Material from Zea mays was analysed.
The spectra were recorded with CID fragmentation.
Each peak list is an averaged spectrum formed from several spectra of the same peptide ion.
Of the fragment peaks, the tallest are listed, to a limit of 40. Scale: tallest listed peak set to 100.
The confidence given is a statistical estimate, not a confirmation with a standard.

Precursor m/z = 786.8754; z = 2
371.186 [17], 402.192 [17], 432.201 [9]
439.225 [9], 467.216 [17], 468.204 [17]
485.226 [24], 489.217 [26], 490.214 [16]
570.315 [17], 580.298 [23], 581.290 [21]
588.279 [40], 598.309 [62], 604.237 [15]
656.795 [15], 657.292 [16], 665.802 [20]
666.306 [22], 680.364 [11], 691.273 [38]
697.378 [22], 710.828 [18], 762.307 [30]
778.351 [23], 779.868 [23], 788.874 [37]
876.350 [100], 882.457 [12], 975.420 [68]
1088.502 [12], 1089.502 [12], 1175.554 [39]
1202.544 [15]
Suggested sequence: EIQNLVNASDGPC(cam)R
P(correct): 99%
Lower-ranked matches: nothing close
Elemental formula: C63H105N21O24S; Calculated monoisotopic mass: 1571.7362 Da; Bonds covered: 10 of 13
Annotated peaks:
371.186  b3+
432.201  y3+
467.216  b4-H2O+
468.204  b4-NH3+
485.226  b4+
489.217  y4+
490.214  y4+ M+1
570.315  a5+
580.298  b5-H2O+
581.290  b5-NH3+
598.309  b5+
604.237  y5+
656.795  y12-H2O++
657.292  y12-NH3++
665.802  y12++
666.306  y12++ M+1
691.273  y6+
697.378  b6+
762.307  y7+
778.351  precursor-NH3++
876.350  y8+
882.457  b8+
975.420  y9+
1088.502  y10+
1089.502  y10+ M+1
1202.544  y11+